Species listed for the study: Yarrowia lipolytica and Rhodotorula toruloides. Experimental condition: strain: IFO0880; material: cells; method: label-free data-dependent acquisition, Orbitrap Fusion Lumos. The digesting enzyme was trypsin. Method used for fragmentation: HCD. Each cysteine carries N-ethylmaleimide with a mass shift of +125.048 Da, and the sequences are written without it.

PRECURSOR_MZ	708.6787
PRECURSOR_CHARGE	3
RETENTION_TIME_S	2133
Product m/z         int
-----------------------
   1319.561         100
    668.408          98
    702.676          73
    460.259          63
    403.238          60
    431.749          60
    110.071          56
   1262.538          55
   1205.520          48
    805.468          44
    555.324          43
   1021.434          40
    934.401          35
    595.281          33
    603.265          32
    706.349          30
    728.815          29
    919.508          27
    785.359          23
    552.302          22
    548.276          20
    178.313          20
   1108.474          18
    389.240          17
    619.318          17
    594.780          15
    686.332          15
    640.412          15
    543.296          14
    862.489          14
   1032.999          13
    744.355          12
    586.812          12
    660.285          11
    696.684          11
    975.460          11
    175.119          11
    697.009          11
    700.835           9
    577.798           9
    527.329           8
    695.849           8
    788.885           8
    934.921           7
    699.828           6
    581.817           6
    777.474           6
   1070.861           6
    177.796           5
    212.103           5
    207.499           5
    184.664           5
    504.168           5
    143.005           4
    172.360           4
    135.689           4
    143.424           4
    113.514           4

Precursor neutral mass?
2123.014 Da = 3 × (m/z − 1.00728).

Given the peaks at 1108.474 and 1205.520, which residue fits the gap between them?
It works out to 97.046, which fits proline (P) (residue mass 97.053).

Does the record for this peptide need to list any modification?
Yes, it is modified: deamidation on Q5.

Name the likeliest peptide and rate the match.
RVLGQ[+0.9840]LHGGPSSCSATGTNR - 95%

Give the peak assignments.
1319.561,y13
668.408,b6
702.676,parent-H2O 3+
460.259,b9 2+
403.238,b7 2+
431.749,b8 2+
110.071,H immonium
1262.538,y12
1205.520,y11
805.468,b7
555.324,b5
1021.434,y9
934.401,y8
603.265,y11 2+
706.349,y7
728.815,y14 2+
919.508,b9
785.359,y15 2+
552.302,b11 2+
548.276,y5
1108.474,y10
619.318,y6
640.412,a6
543.296,b11-H2O 2+
862.489,b8
744.355,b14-H2O 2+
586.812,b12-H2O 2+
660.285,y13 2+
975.460,b19 2+
175.119,y1
700.835,b13-H2O 2+
527.329,a5
788.885,b15 2+
934.921,y18 2+
777.474,a7
212.103,internal-GGP

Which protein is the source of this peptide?
Protease 1 (P15636, Achromobacter lyticus), residues 409 to 428.

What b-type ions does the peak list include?
b5, b6, b7, b8, b9, b11, b15 and b19.

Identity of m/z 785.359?
The identity of the m/z 785.359 peak is y15 2+: the last 15 residues (LHGGPSSCSATGTNR), charge 2+.